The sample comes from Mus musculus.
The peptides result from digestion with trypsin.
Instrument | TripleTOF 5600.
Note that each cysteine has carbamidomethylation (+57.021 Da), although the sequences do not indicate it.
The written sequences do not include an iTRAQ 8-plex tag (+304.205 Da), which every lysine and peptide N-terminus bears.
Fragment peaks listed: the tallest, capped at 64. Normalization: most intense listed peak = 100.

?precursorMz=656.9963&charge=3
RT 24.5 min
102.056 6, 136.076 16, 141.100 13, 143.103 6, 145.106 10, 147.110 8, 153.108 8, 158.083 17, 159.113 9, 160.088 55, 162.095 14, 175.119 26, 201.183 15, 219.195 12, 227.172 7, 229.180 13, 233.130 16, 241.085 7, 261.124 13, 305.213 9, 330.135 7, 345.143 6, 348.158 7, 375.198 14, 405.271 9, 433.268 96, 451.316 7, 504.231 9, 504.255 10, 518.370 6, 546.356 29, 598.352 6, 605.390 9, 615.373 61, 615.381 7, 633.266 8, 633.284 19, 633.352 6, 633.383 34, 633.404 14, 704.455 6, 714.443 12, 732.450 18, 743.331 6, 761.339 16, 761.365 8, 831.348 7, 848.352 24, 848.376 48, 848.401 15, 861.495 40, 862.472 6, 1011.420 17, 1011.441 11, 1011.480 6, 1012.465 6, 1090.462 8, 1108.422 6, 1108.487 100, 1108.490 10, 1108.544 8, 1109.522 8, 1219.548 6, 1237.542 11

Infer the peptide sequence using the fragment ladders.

Given a precursor m/z of 656.9963 and a charge of 3+, the neutral mass equals 1967.967 Da.

Starting from water plus a proton (19.018), the y series reads from the C-terminus:
y1 175.119: +156.101 = R
y3 375.198: +200.079 = a gap consistent with A + E
y5 633.284: +258.086 = perhaps E + E
y6 761.339: +128.055 = Q
y7 848.376: +87.037 = S
y8 1011.441: +163.065 = Y
y9 1108.490: +97.049 = P
y10 1237.542: +129.052 = E
From the end of the y ladder to the whole peptide (MH+): 731.43 = an unread stretch

b-ion ladder, read starting at the N-terminus, from a single proton (1.007):
b1 433.268: +432.261 = Q with the terminal +304.21
b2 546.356: +113.088 = L/I
b3 633.383: +87.027 = S
b4 732.450: +99.067 = V
b5 861.495: +129.045 = E

These steps get as far as QLSVEPYSQ{258.086}{200.079}R, leaving the gaps open. I and L are not distinguished.

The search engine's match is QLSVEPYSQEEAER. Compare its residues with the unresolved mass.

Gap 258.086 -> EE (258.085)
Gap 200.079 -> AE (200.080)
Whole peptide: calculated 1967.974 Da, measured 1967.967.

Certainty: near certain
Ion assignments: imm E at 102.056 | imm Y at 136.076 | y1 at 175.119 | internal PY-CO at 233.130 | internal PY at 261.124 | tag ion at 305.213 | internal SQE at 345.143 | y3 at 375.198 | a1 at 405.271 | b1 at 433.268 | b2 at 546.356 | a3 at 605.390 | b3-H2O at 615.373 | y5 at 633.284 | b3 at 633.383 | a4 at 704.455 | b4-H2O at 714.443 | b4 at 732.450 | y6-H2O at 743.331 | y6 at 761.339 | y7-NH3 at 831.348 | y7 at 848.376 | b5 at 861.495 | y8 at 1011.441 | y9-H2O at 1090.462 | y9 at 1108.490 | y10 at 1237.542